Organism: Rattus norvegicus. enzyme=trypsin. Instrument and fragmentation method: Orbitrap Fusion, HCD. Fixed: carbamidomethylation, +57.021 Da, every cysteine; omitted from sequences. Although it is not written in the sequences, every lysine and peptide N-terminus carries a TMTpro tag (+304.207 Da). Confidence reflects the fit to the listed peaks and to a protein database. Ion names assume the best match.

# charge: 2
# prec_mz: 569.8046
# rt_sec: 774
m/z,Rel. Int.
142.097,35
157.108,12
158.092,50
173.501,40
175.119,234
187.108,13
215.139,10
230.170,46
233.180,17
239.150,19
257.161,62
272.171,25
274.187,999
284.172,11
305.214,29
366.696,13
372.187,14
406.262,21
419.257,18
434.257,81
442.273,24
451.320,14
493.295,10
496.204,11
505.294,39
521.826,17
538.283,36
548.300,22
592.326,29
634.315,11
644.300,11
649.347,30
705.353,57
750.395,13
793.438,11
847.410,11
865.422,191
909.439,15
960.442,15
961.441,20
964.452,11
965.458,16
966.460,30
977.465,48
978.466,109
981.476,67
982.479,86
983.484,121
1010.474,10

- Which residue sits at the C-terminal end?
  The residue is arginine (R).

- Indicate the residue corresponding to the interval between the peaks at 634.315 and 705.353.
  Observed 71.038, residue mass 71.037, matched to alanine (A).

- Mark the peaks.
  157.108 y1-H2O | 158.092 y1-NH3 | 175.119 y1 | 257.161 y2-NH3 | 274.187 y2 | 305.214 cleaved tag | 372.187 y3-NH3 | 406.262 a1 | 434.257 b1 | 505.294 b2 | 592.326 b3 | 634.315 y6 | 649.347 b4 | 705.353 y7 | 750.395 b5 | 847.410 b6-H2O | 865.422 b6

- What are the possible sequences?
  EASGTDVR
Posterior probability: 99%
Other possibilities: none found

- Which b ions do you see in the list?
  b1, b2, b3, b4, b5 and b6.

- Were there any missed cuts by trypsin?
  The peptide contains none.

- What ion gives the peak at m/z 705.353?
  m/z: 705.353 | Ion: y7 | Description: the last 7 residues (ASGTDVR), charge 1+